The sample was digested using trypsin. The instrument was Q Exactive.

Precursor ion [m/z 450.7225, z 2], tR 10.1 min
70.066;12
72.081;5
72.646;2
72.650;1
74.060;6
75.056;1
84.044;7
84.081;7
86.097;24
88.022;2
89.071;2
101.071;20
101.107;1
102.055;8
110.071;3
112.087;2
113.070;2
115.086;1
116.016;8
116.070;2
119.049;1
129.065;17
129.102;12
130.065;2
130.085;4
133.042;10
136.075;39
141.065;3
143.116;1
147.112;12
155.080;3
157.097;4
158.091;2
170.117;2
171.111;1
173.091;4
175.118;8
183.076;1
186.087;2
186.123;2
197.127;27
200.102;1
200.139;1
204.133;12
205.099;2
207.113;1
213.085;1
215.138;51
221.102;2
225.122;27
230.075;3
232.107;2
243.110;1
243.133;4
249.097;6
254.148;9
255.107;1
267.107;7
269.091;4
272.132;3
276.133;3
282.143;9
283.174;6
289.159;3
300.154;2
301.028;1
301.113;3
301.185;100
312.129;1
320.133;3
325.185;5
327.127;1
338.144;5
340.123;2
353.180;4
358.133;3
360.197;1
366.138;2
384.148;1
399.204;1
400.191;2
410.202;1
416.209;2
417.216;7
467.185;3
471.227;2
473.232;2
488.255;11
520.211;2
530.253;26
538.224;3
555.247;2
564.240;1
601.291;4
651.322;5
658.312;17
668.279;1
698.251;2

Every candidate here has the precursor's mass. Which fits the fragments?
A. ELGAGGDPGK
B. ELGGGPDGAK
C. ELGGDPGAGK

The answer is A, ELGAGGDPGK. b and y ions with a match: 10 for A, 5 for B and 6 for C.

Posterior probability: 99%
Fragment matches:
301.185: y3
215.138: a2
225.122: b2-H2O
530.253: y6
86.097: immonium L/I
101.071: GA-CO internal
658.312: y8
129.065: GA internal
147.112: y1
129.102: y1-H2O
70.066: immonium P
204.133: y2
282.143: b3-H2O
102.055: a1
84.081: immonium K-NH3
84.044: immonium E-H2O
283.174: y3-H2O
130.085: y1-NH3
243.133: b2
601.291: y7
353.180: b4-H2O
230.075: GGD internal
301.113: AGGD internal
155.080: PG internal
473.232: y5
416.209: y4
186.123: y2-H2O
186.087: GAG internal
300.154: b3
243.110: GAGG internal
143.116: LG-CO internal
171.111: LG internal
410.202: b5-H2O
213.085: DP internal
327.127: GGDP internal
101.107: immonium K